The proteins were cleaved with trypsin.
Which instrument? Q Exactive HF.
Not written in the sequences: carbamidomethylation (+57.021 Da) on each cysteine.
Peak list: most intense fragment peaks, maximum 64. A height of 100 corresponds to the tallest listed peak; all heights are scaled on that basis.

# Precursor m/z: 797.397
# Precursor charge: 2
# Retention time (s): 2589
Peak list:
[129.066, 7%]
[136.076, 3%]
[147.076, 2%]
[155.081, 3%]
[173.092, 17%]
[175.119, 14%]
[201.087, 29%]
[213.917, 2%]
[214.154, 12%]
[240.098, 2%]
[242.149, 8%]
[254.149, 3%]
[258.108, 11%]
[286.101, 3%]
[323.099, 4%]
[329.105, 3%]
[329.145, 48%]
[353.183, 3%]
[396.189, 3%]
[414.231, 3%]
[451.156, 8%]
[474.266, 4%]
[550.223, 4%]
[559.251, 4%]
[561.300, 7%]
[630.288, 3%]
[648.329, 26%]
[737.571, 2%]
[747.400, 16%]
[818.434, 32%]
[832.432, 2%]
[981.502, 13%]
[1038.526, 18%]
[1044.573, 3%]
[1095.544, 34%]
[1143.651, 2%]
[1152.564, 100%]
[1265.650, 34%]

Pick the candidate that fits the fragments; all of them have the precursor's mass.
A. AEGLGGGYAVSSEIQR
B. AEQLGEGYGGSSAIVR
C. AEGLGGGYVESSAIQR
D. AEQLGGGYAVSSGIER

Choice D, AEQLGGGYAVSSGIER.

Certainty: 99%
Marked peaks: y12 (1152.564) | b3 (329.145) | y13 (1265.650) | y11 (1095.544) | y8 (818.434) | b2 (201.087) | y6 (648.329) | y10 (1038.526) | a2 (173.092) | y7 (747.400) | y1 (175.119) | y9 (981.502) | internal-QL-CO (214.154) | internal-EQ (258.108) | internal-QL (242.149) | y5 (561.300) | y4 (474.266) | immonium Y (136.076) | internal-EQ-H2O (240.098)